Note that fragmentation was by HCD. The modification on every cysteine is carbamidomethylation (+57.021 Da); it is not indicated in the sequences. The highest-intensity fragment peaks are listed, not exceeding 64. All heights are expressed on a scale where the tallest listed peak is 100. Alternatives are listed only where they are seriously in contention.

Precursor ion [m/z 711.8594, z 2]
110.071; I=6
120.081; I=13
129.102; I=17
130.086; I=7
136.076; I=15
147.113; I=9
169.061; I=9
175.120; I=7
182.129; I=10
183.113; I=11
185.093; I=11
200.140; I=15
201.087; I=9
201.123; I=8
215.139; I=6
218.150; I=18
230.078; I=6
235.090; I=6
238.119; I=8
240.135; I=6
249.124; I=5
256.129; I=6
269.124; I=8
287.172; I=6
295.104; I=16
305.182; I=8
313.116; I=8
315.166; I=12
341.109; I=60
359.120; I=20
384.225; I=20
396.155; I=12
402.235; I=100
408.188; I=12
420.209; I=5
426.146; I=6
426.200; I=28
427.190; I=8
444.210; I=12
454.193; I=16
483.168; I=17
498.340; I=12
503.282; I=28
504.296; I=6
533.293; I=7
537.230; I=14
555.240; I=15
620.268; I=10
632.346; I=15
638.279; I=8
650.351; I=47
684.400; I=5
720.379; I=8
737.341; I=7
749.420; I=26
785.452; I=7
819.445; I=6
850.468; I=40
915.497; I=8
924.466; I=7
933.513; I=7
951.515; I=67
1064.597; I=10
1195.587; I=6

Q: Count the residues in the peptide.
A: Residues: 14.

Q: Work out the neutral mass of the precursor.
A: It is 1421.704 Da, since (m/z − 1.00728) × 2 gives that value.

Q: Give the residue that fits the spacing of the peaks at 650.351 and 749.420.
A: The residue mass of valine (V) is 99.068, which matches the gap of 99.069.

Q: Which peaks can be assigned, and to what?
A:
147.113	y(1)
218.150	y(2)
305.182	y(3)
402.235	y(4)
503.282	y(5)
650.351	y(6)
749.420	y(7)
850.468	y(8)
951.515	y(9)
1064.597	y(10)
359.120	b(4)
129.102	y(1)-H2O
130.086	y(1)-NH3
200.140	y(2)-H2O
201.123	y(2)-NH3
287.172	y(3)-H2O
384.225	y(4)-H2O
632.346	y(6)-H2O
933.513	y(9)-H2O
169.061	b(2)-H2O
341.109	b(4)-H2O
454.193	b(5)-H2O
555.240	b(6)-H2O
185.093	int. PS
215.139	int. IT
230.078	int. GGD
238.119	int. PSA-H2O
249.124	int. FT
256.129	int. PSA
120.081	F immonium

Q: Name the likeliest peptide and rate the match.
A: EGGDITTVFTPSAK (confidence 99%)

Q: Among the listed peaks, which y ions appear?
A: y1, y2, y3, y4, y5, y6, y7, y8, y9 and y10.